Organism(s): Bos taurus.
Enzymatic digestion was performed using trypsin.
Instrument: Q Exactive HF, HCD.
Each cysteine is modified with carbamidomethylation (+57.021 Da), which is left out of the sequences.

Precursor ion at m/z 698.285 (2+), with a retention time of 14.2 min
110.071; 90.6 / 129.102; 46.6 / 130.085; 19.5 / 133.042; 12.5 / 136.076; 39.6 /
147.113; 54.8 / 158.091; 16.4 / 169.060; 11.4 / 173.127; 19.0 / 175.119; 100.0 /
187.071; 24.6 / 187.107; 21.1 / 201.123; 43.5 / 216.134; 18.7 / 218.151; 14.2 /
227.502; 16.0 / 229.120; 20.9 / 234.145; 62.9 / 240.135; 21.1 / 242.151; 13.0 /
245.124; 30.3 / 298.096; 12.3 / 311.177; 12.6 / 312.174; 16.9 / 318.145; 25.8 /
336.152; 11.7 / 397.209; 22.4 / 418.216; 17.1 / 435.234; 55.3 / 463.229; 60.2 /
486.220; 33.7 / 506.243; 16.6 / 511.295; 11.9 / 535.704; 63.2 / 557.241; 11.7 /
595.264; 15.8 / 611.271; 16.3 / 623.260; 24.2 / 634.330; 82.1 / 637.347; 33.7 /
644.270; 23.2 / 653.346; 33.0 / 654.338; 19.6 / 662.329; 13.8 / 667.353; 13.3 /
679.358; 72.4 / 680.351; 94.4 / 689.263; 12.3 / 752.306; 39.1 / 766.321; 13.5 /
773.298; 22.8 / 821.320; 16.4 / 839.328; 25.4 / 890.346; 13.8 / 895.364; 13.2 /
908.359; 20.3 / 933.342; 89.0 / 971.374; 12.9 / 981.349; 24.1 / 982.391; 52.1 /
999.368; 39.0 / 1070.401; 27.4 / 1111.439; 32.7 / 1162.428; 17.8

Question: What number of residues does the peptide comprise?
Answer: The peptide is 11 residues long.

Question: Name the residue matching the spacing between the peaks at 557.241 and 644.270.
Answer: The gap comes to 87.029. The residue that fits is serine (S), residue mass 87.032.

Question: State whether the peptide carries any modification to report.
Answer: Yes. The peptide carries the following: cyclisation to pyroglutamate on the N-terminus.

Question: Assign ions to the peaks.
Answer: y1 at 147.113, y2 at 234.145, y3 at 397.209, y4 at 557.241, y5 at 644.270, y7 at 933.342, y8 at 1070.401, y8++ at 535.704, b4 at 463.229, b5 at 623.260, b6 at 752.306, b7 at 839.328, b8 at 999.368, b9 at 1162.428, y1-H2O at 129.102, y1-NH3 at 130.085, y2-H2O at 216.134, b7-H2O at 821.320, b8-H2O at 981.349, a4 at 435.234, a5 at 595.264, a8 at 971.374, immonium H at 110.071, immonium C(cam) at 133.042, immonium Y at 136.076

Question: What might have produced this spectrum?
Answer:
1. [Gln->pyro-Glu]-QTIHCESCYSK (prob. 0.99)